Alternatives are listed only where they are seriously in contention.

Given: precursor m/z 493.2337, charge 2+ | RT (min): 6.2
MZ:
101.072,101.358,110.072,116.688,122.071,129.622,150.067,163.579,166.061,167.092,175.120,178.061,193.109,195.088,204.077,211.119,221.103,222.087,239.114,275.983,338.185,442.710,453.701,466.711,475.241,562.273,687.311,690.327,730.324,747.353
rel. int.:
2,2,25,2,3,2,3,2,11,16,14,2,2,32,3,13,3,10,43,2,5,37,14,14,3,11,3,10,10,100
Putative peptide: THGQSHYR
Chance of being right: 0.99
Modified residues: none
Calculated mass: 984.4526 Da
Matched intensity: 81%
Bond coverage: 7 of 7
Residues whose order the peaks leave open: none
Identified fragments:
ion	m/z
y1	175.12
y2	338.19
y3	475.24
y4	562.27
y5	690.33
y6	747.35
y7(2+)	442.71
b2	239.11
y6-NH3	730.32
b2-H2O	221.10
a2	211.12
HG-CO internal	167.09
HG internal	195.09
immonium Q	101.07
immonium H	110.07

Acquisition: Sample origin: Homo sapiens. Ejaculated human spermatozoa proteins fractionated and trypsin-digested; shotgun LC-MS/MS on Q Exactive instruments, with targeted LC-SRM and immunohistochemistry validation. Sample conditions: material: ejaculated spermatozoa. Digestion protease: trypsin. MS2 fragmentation method: HCD.